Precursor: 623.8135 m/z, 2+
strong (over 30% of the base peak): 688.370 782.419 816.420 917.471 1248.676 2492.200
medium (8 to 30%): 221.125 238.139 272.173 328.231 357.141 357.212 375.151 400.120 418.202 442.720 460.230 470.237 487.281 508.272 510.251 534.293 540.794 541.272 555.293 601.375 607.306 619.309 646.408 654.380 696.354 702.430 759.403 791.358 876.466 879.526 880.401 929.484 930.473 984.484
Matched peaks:
y2: 272.173
y6: 688.370
y7: 759.403
y8: 816.420
y9: 917.471
internal SETG: 375.151
Candidate sequences:
* ISETGATSLDPR (confidence 90%)
Formula: C51H87N15O21; Intensity explained: 30%; Bonds covered: 5 of 11; Protein: Cyclin-dependent kinase 1 (cdc2, P04551); Residues: 98-109; Species: Schizosaccharomyces pombe; Measured neutral mass: 1245.612 Da; Stretches of unproven order: I1-E3, T7-D10, P11-R12

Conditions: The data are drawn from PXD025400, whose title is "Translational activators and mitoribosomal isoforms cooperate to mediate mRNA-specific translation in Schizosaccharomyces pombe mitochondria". Sample origin: Schizosaccharomyces pombe 927. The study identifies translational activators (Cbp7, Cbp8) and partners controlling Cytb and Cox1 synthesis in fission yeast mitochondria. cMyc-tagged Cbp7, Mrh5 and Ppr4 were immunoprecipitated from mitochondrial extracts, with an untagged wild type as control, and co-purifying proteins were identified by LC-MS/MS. Sample conditions: material: mitochondria; extract: anti-cMyc immunoprecipitate. Proteins were proteolysed with trypsin. The data come from timsTOF Pro.